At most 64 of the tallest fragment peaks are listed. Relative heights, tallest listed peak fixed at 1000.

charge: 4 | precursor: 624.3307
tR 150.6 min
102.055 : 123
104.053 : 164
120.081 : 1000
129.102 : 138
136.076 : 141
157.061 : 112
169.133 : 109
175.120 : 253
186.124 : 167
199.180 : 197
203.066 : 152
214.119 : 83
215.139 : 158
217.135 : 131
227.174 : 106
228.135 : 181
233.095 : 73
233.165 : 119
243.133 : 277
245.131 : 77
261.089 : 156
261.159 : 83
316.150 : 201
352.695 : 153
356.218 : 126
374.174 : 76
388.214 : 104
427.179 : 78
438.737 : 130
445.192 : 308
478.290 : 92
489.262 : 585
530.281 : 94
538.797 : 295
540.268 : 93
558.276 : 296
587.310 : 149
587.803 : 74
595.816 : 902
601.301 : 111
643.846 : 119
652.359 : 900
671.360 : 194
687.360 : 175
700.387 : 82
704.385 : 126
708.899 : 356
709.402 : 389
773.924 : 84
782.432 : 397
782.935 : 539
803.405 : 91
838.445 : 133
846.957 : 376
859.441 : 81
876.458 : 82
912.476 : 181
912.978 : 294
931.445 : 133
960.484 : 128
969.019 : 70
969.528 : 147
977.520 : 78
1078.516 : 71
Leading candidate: SDIEILMEFLLNVTTAPEFRR
Certainty: very high, 99%
Alternative assignments: -
Modifications: none
Elemental formula: C112H180N28O34S
Calculated mass: 2493.2937 Da
Error: -0.0 ppm
Bonds covered: 17 of 20
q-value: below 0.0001
Neutral mass: 2493.294 Da
Stretches of unproven order: S1-D2, P17-E18, F19-R20
Annotation:
ion	m/z
y1+	175.120
y3+	478.290
y5+	704.385
y5++	352.695
y6++	388.214
y7++	438.737
y8+	977.520
y8++	489.262
y9++	538.797
y10++	595.816
y11++	652.359
y12++	708.899
y13++	782.432
y14++	846.957
y15++	912.476
y16++	969.019
b2+	203.066
b3+	316.150
b4+	445.192
b5+	558.276
b6+	671.360
b8+	931.445
b9+	1078.516
y5-NH3+	687.360
y7-NH3+	859.441
y8-NH3+	960.484
y9-NH3++	530.281
y10-NH3++	587.310
y11-NH3++	643.846
y12-NH3++	700.387
y13-NH3++	773.924
y14-NH3++	838.445
b4-H2O+	427.179
b5-H2O+	540.268
NV-CO internal	186.124
IL-CO internal	199.180
NV internal	214.119
IE-CO internal	215.139
LM-CO internal	217.135
IL internal	227.174
LN internal	228.135
ME-CO internal	233.095
FL-CO internal	233.165
IE internal	243.133
LM internal	245.131
ME internal	261.089
FL internal	261.159
IEI internal	356.218
LME internal	374.174
imm E	102.055
imm M	104.053
imm F	120.081
y12++ isotope	709.402
y13++ isotope	782.935
y15++ isotope	912.978
y16++ isotope	969.528

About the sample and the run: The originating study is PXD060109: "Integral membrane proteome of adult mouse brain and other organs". Sample organism: Mus musculus. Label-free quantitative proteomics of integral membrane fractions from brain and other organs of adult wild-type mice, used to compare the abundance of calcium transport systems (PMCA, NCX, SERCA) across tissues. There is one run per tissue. Sample details: genotype: wild type; material: kidney; extract: integral membrane fraction (carbonate-extracted); time: adult. The proteins had been digested by trypsin.